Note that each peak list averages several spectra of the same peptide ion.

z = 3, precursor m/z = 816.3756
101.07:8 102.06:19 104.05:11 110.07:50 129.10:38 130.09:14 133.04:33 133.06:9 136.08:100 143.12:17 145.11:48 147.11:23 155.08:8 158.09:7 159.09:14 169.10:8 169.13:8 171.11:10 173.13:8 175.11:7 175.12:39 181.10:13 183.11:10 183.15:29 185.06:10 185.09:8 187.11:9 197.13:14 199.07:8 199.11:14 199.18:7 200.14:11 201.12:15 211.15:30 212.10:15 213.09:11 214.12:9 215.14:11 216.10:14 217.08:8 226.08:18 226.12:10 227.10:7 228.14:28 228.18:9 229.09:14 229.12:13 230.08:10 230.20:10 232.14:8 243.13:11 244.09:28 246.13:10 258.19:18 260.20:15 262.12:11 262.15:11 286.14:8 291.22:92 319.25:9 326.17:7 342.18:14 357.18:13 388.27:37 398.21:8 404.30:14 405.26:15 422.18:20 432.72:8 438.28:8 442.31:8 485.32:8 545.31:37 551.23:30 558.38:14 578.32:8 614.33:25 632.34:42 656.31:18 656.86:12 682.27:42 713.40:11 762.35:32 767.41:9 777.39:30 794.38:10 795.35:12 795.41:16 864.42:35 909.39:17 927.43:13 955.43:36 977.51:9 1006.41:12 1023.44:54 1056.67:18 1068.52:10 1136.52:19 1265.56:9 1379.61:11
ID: [+144.1021]-ITGESYC[+57.0215]INEINNLMEC[+57.0215]SR (confident)
PTMs: an iTRAQ 4-plex tag on the N-terminus, carbamidomethylation on C7 and carbamidomethylation on C17 | Calculated monoisotopic mass: 2446.1049 Da | Cleavages seen: 16 of 18 | Residues whose order the peaks leave open: T2-E4
Fragment ions: imm E 102.06; imm M 104.05; imm C(cam) 133.04; imm Y 136.08; tag ion 145.11; y1-NH3 158.09; y1 175.12; a1 230.20; b1 258.19; y2 262.15; int INN 342.18; int INE 357.18; a3 388.27; y3 422.18; b4 545.31; y4 551.23; b5-H2O 614.33; b5 632.34; y5 682.27; a6 767.41; b6-H2O 777.39; y6 795.35; b6 795.41; y7 909.39; a7 927.43; b7 955.43; y8-NH3 1006.41; y8 1023.44; b8 1068.52; y9 1136.52; y10 1265.56; y11 1379.61

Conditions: Taxonomy: Plasmodium falciparum. Fragmentation mode: HCD.